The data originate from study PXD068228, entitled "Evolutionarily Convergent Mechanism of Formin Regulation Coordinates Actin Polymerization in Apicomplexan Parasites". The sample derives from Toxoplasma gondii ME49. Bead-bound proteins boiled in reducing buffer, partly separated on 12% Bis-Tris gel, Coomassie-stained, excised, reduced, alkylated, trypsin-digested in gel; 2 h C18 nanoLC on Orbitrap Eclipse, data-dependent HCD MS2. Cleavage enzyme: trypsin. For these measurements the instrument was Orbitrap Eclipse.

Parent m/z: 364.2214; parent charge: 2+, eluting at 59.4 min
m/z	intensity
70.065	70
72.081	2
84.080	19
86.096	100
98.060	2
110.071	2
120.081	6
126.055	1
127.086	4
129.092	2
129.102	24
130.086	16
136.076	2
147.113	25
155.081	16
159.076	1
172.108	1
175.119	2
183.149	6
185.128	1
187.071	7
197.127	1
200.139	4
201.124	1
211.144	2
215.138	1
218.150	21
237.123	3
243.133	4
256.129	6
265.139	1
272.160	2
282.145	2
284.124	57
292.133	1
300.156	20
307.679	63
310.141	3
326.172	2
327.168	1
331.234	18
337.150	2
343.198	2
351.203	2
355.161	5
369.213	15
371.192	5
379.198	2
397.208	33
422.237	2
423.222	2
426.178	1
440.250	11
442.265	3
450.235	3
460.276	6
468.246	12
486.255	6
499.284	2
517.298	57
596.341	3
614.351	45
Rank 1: LPEGLAK
Posterior probability: 70%
Also possible: LPGELAK, 30%
What each peak is (top candidate):
imm. P 70.065
imm. K-NH3 84.080
imm. L/I 86.096
y1-H2O+ 129.102
y1-NH3+ 130.086
y1+ 147.113
internal EG-CO 159.076
a2+ 183.149
internal LA 185.128
internal EG 187.071
y2-H2O+ 200.139
y2-NH3+ 201.124
b2+ 211.144
y2+ 218.150
internal EGL-H2O 282.145
internal PEG 284.124
internal EGL 300.156
y6++ 307.679
y3+ 331.234
a4+ 369.213
internal EGLA 371.192
b4-H2O+ 379.198
b4+ 397.208
internal PEGLA 468.246
y5-H2O+ 499.284
y5+ 517.298
y6-H2O+ 596.341
y6+ 614.351